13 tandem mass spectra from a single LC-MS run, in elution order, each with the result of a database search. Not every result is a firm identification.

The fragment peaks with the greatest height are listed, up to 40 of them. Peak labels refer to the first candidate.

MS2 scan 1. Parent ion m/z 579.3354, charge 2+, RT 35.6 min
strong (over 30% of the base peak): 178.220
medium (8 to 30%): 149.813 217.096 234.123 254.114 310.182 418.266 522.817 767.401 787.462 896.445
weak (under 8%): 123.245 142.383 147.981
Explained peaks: {"y4": 418.266, "y7": 787.462}
Call: K(+114.04)QQQLSALK, 0.90
Formula: C49H88N16O16
Bond coverage: 2 of 8
Protein: Myosin-10 (MYH10, P35580)
Species: Homo sapiens

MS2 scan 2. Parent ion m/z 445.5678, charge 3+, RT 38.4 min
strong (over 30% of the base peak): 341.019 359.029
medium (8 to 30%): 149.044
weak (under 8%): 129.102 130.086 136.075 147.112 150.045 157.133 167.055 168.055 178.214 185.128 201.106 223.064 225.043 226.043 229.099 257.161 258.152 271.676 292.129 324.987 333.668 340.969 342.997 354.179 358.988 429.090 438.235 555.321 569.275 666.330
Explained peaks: {"y1-H2O": 129.102, "y1-NH3": 130.086, "Imm-Y": 136.075, "y1": 147.112, "a2": 157.133, "b2": 185.128, "y2-H2O": 257.161, "y5++": 333.668, "y3": 438.235, "b4": 555.321, "y4": 569.275, "y5": 666.330}
Call: LAQK(+114.04)NPMYQK, 0.90
Formula: C58H95N17O17S
Bond coverage: 6 of 9
Protein: Splicing factor, proline- and glutamine-rich (SFPQ, P23246)
Species: Homo sapiens

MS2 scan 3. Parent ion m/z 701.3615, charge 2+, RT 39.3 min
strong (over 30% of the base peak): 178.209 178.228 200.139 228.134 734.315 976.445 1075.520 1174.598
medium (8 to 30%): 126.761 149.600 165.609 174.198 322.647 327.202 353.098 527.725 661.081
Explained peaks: {"a2": 200.139, "b2": 228.134, "b3": 327.202, "y6": 734.315, "y7": 976.445, "y8": 1075.520, "y9": 1174.598}
Call: NLVVK(+114.04)ENC(+57.02)SPK, 0.90
Formula: C58H100N18O20S
Bond coverage: 4 of 10
Protein: Sodium/myo-inositol cotransporter (SLC5A3, P53794)
Species: Homo sapiens

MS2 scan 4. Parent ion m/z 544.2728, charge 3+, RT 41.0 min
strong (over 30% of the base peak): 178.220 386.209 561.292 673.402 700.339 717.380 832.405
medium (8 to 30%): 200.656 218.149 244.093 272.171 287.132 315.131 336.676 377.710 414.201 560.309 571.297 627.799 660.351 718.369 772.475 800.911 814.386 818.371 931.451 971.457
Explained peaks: {"y2": 218.149, "y5": 561.292, "b4": 571.297, "y6": 660.351, "b5": 700.339, "y7": 717.380, "y8": 832.405, "b8": 971.457}
Call: RK(+114.04)GDEVDGVDEVAK, 0.99
Formula: C66H111N21O27
Bond coverage: 7 of 13
Protein: Poly [ADP-ribose] polymerase 1 (PARP1, P09874)
Species: Homo sapiens

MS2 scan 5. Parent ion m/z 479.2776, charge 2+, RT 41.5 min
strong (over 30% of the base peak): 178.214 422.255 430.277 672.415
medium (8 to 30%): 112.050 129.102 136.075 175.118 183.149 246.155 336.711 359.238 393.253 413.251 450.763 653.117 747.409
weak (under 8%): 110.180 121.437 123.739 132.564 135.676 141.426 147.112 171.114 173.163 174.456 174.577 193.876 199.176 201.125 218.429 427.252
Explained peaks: {"y1": 175.118, "y2": 246.155, "y5++": 336.711, "y3": 359.238, "y6++": 393.253, "y4-NH3": 413.251, "y4": 430.277, "y5": 672.415}
Call: DGLK(+114.04)AIAR, 0.99
Formula: C40H72N14O13
Bond coverage: 6 of 7
Protein: Tubulin-specific chaperone D (TBCD, Q9BTW9)
Species: Homo sapiens

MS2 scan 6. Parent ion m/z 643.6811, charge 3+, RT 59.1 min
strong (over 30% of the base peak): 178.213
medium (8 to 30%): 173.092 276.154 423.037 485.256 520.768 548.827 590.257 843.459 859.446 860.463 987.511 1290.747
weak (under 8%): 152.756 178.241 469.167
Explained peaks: {"b2": 173.092, "y2": 276.154, "y8-H2O++": 485.256, "b7": 843.459, "y7": 859.446, "y8": 987.511}
Call: TAVK(+114.04)ELSVQNQDLIEK, 0.90
Formula: C82H141N23O30
Bond coverage: 5 of 15
Protein: Centrosomal protein of 85 kDa (CEP85, Q6P2H3)
Species: Homo sapiens

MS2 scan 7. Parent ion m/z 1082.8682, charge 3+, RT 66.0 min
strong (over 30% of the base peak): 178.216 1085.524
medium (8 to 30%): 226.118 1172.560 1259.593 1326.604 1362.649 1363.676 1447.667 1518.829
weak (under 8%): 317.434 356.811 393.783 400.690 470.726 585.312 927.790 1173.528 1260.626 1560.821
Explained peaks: {"y10": 1085.524, "y11": 1172.560, "y12": 1259.593, "b13": 1362.649, "y14": 1447.667}
Call: AFTGEGQK(+114.04)LGSTAPQVLSTSSPAQQAENEAK, 0.60 or other, 0.40

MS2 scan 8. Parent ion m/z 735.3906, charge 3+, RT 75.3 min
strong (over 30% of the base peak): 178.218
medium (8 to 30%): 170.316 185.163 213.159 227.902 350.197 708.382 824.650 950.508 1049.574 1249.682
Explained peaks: {"a2": 185.163, "b2": 213.159, "y4": 708.382, "y6": 950.508, "y7": 1049.574, "y9": 1249.682}
Call: LVEDNPSSLSLVEIYK(+114.04)QR, 0.90
Formula: C96H158N26O33
Bond coverage: 5 of 17
Protein: Transformation/transcription domain-associated protein (TRRAP, Q9Y4A5)
Species: Homo sapiens

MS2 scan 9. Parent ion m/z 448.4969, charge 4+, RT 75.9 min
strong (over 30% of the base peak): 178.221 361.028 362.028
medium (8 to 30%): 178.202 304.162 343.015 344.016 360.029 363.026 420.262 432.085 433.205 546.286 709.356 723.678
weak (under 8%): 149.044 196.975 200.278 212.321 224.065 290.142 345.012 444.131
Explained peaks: {"y2": 304.162, "y3": 433.205, "y4": 546.286, "y5": 709.356}
Call: EK(+114.04)INELLKYIEER, 0.60 or EKINELLK(+114.04)YIEER, 0.30
Localization is not certain.
Protein: Structural maintenance of chromosomes protein 3 (SMC3, Q9UQE7)
Species: Homo sapiens

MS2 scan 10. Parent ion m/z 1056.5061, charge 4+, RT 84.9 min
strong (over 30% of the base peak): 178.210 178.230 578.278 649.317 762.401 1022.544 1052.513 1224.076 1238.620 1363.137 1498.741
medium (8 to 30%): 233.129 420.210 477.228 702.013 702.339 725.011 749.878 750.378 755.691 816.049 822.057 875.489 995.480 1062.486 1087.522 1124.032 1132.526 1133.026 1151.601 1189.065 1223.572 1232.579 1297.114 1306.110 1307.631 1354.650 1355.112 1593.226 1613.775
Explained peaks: {"y4": 420.210, "y5": 477.228, "y6": 578.278, "y7": 649.317, "b19+++": 702.013, "y14++": 749.878, "y14++ isotope": 750.378, "y8": 762.401, "b22+++": 822.057, "y9": 875.489, "b18++": 995.480, "y10": 1022.544, "b19++": 1052.513, "b20++": 1132.526, "b20++ isotope": 1133.026, "y11": 1151.601, "b21++": 1189.065, "b22-H2O++": 1223.572, "b22-NH3++": 1224.076, "b22++": 1232.579, "y12": 1238.620, "b23-H2O++": 1297.114, "b23++": 1306.110, "y35+++": 1307.631, "b24++": 1363.137, "y14": 1498.741}
Call: SNTTSK(+114.04)PSHLVDAHTAEVNC(+57.02)LSFNPYSEFILATGSADK, 0.90
Formula: C182H280N50O64S
Bond coverage: 17 of 37
Protein: Histone-binding protein RBBP7 (RBBP7, Q16576)
Species: Homo sapiens

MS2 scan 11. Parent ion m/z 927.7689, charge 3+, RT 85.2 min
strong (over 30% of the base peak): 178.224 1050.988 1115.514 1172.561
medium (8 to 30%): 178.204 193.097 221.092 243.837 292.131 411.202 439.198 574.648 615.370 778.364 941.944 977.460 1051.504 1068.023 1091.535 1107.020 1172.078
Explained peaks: {"a2": 193.097, "b2": 221.092, "b3": 292.131, "a4": 411.202, "b4": 439.198, "y6": 778.364, "y15++": 941.944, "y16++": 977.460, "y17++": 1050.988, "y9": 1091.535, "y18-NH3++": 1107.020, "y18++": 1115.514}
Call: GYAFIEFASFEDAK(+114.04)EALNSC(+57.02)NKR, 0.80 or GYAFIEFASFEDAKEALNSC(+57.02)NK(+114.04)R, 0.10
Localization is not certain.
Protein: Nucleolin (NCL, P19338)
Species: Homo sapiens

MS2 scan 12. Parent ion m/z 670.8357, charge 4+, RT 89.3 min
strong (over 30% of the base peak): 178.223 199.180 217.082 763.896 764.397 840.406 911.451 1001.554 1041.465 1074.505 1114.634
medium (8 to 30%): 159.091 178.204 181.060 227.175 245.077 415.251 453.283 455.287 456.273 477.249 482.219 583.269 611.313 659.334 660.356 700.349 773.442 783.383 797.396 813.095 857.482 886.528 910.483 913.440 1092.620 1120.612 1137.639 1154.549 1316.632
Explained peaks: {"Imm-W": 159.091, "a2": 217.082, "b2": 245.077, "internal-PIK(+114.04)": 453.283, "internal-WLR": 456.273, "y11+++": 477.249, "y3": 482.219, "y4": 583.269, "b5": 700.349, "y12++": 763.896, "y12++ isotope": 764.397, "y6": 783.383, "b6": 797.396, "y7": 840.406, "y8": 911.451, "b8": 1041.465, "y9": 1074.505, "b9": 1154.549}
Call: DEWLRPEDLPIK(+114.04)YAGLSTC(+57.02)FR, 0.99
Formula: C120H182N32O36S
Bond coverage: 12 of 20
Protein: Serine--tRNA ligase, cytoplasmic (SARS1, P49591)
Species: Homo sapiens

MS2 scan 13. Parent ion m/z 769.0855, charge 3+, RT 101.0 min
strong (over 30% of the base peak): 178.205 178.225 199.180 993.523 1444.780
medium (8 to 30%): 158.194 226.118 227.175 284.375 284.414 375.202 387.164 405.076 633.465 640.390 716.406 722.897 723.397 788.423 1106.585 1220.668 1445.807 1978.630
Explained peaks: {"a2": 199.180, "b2": 227.175, "internal-FQV": 375.202, "y5": 716.406, "y11++": 722.897, "y11++ isotope": 723.397, "y12++": 788.423, "y7": 993.523, "y8": 1106.585, "y11": 1444.780}
Call: ILEFQVMPQLLNYLK(+114.04)ADR, 0.90
Formula: C105H169N27O29S
Bond coverage: 6 of 17
Protein: Programmed cell death protein 2 (PDCD2, Q16342)
Species: Homo sapiens

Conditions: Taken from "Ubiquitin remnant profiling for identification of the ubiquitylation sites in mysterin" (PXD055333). The sample was obtained from Homo sapiens. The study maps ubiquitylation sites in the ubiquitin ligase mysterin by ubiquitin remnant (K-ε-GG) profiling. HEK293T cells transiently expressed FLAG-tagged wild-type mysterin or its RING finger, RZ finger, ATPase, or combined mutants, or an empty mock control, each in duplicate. Conditions of this sample: strain: HEK293T; material: cells; genotype: mysterin wild type overexpression; extract: K-ε-GG ubiquitin remnant peptide enrichment. Digestion enzyme: trypsin. Recorded with HCD fragmentation (instrument: Orbitrap Fusion Lumos).